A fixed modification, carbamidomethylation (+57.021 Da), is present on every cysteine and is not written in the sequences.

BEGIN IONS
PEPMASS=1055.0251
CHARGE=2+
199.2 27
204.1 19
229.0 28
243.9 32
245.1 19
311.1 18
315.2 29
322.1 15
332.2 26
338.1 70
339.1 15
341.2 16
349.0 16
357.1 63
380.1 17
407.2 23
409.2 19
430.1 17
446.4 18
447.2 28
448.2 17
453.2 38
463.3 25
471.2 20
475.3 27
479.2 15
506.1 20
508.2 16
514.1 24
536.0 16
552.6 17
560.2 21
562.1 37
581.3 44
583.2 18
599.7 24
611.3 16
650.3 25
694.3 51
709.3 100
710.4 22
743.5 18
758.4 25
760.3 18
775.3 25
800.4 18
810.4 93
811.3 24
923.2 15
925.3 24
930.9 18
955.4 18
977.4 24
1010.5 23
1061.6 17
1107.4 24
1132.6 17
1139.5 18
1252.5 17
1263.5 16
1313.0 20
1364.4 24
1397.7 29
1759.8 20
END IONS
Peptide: [Gln->pyro-Glu]-QIIDQIYDTLLTFDDQGK 99%
Formula: C95H145N21O33; Calculated monoisotopic mass: 2108.0314 Da; Explained intensity: 40%; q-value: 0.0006; From protein: Extracellular solute-binding protein, family 5 (Tery_1920, Q113Z9); Taxon: Trichodesmium erythraeum
Labelled peaks:
m/z 204.1: y2+
m/z 332.2: y3+
m/z 447.2: y4+
m/z 562.1: y5+
m/z 709.3: y6+
m/z 810.4: y7+
m/z 1252.5: y11+
m/z 338.1: b3+
m/z 453.2: b4+
m/z 581.3: b5+
m/z 694.3: b6+
m/z 315.2: y3-NH3+
m/z 430.1: y4-NH3+
m/z 955.4: b8-NH3+
m/z 1759.8: b15-H2O+
m/z 710.4: y6+ 13C
m/z 811.3: y7+ 13C

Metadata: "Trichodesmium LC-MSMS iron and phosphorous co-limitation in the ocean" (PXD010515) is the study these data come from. In terms of species, the sample is from Trichodesmium erythraeum IMS101. Cleaved with trypsin. Data acquired on Orbitrap Fusion. The fragment scans are low resolution (about ±0.5 m/z).